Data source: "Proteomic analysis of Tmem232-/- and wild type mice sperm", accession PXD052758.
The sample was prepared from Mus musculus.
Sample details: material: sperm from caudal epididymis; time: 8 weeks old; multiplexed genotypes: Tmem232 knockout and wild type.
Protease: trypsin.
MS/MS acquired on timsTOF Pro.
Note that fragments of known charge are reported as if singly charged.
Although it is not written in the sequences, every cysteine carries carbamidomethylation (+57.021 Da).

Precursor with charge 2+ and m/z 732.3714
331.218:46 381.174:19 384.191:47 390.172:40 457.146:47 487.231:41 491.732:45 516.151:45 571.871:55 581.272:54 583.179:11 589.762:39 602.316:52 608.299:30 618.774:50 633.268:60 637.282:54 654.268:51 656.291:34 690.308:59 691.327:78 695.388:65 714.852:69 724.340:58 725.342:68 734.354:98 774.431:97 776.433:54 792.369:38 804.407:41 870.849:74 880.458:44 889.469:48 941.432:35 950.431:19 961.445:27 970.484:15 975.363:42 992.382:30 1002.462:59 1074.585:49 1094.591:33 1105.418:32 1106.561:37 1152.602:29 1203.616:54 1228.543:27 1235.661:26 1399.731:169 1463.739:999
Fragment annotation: y8 774.431, y9 +D 889.469, y11 +GK 1074.585, y12 +E 1203.616, y12 2+ 602.316, b3 +LM[+15.9949]E 390.172, b6 +GKD 690.308, b9-H2O 941.432, precursor 1463.739
Proposed peptides:
- LM[+15.9949]EGKDPATTGVTK	strong, 90%
Formula: C61H106N16O23S
Calculated mass: 1462.7337 Da
Backbone bonds with an ion: 4 of 13
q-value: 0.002
Protein: Tubulin polymerization-promoting protein family member 2 (Tppp2, Q0P5Y3)
Protein positions: 97-110
Taxon: Mus musculus
Precursor neutral mass: 1462.728 Da